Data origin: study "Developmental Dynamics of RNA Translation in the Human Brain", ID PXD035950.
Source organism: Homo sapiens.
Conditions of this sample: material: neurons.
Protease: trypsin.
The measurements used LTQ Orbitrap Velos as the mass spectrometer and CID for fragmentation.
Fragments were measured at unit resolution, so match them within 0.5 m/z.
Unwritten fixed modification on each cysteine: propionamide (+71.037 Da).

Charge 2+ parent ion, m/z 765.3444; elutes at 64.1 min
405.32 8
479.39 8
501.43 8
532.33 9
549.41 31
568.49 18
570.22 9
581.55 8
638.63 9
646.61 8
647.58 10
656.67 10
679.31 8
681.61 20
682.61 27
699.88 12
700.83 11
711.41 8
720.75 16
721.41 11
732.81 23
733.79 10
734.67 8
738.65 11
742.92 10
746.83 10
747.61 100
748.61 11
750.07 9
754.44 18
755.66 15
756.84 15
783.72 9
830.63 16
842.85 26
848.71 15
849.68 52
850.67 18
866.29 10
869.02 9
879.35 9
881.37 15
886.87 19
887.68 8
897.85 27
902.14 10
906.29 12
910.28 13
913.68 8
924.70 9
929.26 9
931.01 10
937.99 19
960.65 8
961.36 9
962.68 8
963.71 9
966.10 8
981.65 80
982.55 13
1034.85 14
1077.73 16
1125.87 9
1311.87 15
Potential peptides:
#1 STMDNPTTTQYASL, probability 0.99
Modifications: none
Monoisotopic mass: 1528.6715 Da
Precursor mass error: +1.8 ppm
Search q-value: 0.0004
Protein match: Dynein light chain roadblock-type 1 (DYNLRB1, Q9NP97)
Taxon: Homo sapiens
Fragment ions: 581.55 is y5, 682.61 is y6 +T, 783.72 is y7 +T, 981.65 is y9 +PT, 549.41 is b5, 646.61 is b6 +P, 747.61 is b7 +T, 848.71 is b8 +T, 1077.73 is b10 +TQ, 1311.87 is b12 +YA, 963.71 is y9-H2O, 532.33 is b5-NH3, 830.63 is b8-H2O, 748.61 is b7 iso1, 982.55 is y9 iso1